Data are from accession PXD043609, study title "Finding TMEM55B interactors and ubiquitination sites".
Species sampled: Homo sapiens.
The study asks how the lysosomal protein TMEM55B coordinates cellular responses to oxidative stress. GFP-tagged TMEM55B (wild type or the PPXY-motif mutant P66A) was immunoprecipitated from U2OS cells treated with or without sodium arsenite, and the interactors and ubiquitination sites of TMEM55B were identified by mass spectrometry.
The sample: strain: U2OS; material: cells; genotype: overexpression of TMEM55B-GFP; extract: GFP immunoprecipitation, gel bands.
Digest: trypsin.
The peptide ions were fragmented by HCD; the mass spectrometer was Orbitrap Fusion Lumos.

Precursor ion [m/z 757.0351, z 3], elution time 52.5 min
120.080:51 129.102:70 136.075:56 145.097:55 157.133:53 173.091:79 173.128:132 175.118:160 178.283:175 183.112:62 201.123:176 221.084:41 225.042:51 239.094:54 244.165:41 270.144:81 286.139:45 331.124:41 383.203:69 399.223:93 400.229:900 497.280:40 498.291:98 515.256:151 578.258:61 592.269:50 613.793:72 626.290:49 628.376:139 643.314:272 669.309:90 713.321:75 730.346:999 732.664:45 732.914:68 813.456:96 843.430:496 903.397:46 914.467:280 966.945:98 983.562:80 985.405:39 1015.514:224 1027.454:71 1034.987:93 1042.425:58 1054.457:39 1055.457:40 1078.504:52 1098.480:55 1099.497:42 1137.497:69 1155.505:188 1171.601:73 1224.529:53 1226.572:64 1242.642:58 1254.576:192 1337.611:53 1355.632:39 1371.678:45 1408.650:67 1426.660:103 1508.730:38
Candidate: unassigned